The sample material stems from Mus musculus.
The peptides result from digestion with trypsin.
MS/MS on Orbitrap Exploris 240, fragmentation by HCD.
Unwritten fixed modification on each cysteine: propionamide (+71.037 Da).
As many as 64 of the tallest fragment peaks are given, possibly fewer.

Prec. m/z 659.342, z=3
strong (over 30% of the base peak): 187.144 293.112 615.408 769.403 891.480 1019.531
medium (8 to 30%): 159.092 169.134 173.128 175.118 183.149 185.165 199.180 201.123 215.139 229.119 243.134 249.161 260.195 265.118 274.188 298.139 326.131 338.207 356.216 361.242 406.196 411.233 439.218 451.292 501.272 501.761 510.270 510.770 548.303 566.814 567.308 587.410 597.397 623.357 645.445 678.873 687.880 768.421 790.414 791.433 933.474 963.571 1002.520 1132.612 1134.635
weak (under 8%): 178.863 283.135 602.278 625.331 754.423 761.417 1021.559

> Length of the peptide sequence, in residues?
16 residues.

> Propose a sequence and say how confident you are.
(pyro)-QDVIYELIQTELHHVR - 90%

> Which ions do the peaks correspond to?
y1 = 175.118, y2 = 274.188, y4 = 548.303, y7 = 891.480, y8 = 1019.531, y8 2+ = 510.270, y9 = 1132.612, y9 2+ = 566.814, y10 2+ = 623.357, y11 2+ = 687.880, y12 2+ = 769.403, b3 = 326.131, b4 = 439.218, b5 = 602.278, y8-NH3 = 1002.520, y8-H2O 2+ = 501.272, y8-NH3 2+ = 501.761, y11-H2O 2+ = 678.873, a3 = 298.139, int ELI-H2O = 338.207, int ELI = 356.216, int IYE = 406.196, y8 2+ isotope = 510.770

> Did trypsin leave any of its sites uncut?
The peptide contains none.